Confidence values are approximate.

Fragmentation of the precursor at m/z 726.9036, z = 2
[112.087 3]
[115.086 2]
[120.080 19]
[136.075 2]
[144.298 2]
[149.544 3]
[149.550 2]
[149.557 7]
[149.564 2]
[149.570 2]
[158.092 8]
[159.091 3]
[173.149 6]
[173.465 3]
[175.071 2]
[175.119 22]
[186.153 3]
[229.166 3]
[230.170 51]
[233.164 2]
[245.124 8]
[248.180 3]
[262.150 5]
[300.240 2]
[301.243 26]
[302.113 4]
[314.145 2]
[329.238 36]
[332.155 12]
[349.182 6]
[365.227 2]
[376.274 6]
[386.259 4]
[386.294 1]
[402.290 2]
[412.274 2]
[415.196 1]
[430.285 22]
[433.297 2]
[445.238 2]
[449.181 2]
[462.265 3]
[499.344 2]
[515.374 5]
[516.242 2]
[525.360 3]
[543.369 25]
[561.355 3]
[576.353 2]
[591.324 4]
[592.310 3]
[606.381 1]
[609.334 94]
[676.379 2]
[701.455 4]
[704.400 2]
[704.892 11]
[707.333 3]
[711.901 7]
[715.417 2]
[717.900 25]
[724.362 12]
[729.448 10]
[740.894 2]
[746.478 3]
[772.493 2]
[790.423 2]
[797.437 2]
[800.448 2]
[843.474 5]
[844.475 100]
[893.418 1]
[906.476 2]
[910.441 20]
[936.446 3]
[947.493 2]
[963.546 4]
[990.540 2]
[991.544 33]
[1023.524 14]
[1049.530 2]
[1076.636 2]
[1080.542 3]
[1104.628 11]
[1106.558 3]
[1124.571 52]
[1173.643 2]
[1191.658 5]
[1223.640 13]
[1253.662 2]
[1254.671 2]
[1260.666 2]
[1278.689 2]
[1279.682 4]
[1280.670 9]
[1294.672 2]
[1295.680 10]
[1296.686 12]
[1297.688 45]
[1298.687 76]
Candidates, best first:
1. [+229.1629]-VTLWDFISSR: near certain
Modifications: a TMT 6/10/11-plex tag on the N-terminus; Chemical formula: C65[13C]4H106N15[15N]O18; Calculated mass: 1451.7976 Da; Mass error: -3.4 ppm; Matched intensity: 69%; Cleavages seen: 9 of 9; From protein: ATPase-like protein (CTHT_0069260, G0SHA0); Neutral mass: 1451.793 Da; Order not fixed by the main ion series: none
Labelled peaks:
| m/z | ion |
|---|---|
| 112.087 | imm. R-NH3 |
| 120.080 | imm. F |
| 158.092 | y1-NH3 |
| 159.091 | imm. W |
| 175.071 | SS internal |
| 175.119 | y1 |
| 230.170 | cleaved tag |
| 245.124 | y2-NH3 |
| 262.150 | y2 |
| 301.243 | a1 |
| 302.113 | WD internal |
| 329.238 | b1 |
| 332.155 | y3-NH3 |
| 349.182 | y3 |
| 402.290 | a2 |
| 412.274 | b2-H2O |
| 415.196 | LWD internal |
| 430.285 | b2 |
| 445.238 | y4-NH3 |
| 449.181 | WDF internal |
| 462.265 | y4 |
| 515.374 | a3 |
| 516.242 | TLWD internal |
| 525.360 | b3-H2O |
| 543.369 | b3 |
| 591.324 | y5-H2O |
| 592.310 | y5-NH3 |
| 609.334 | y5 |
| 701.455 | a4 |
| 707.333 | y6-NH3 |
| 717.900 | parent-H2O 2+ |
| 724.362 | y6 |
| 729.448 | b4 |
| 844.475 | b5 |
| 893.418 | y7-NH3 |
| 910.441 | y7 |
| 963.546 | a6 |
| 991.544 | b6 |
| 1023.524 | y8 |
| 1076.636 | a7 |
| 1104.628 | b7 |
| 1106.558 | y9-H2O |
| 1124.571 | y9 |
| 1173.643 | b8-H2O |
| 1191.658 | b8 |
| 1278.689 | b9 |

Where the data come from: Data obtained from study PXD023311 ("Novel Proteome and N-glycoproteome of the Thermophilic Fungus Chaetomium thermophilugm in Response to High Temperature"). Species of origin: Thermochaetoides thermophila. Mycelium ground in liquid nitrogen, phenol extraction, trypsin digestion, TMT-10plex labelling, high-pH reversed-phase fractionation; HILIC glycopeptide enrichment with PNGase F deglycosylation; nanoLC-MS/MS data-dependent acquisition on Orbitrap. The proteins had been digested by trypsin. Mass spectrometer Q Exactive Plus, fragmentation HCD.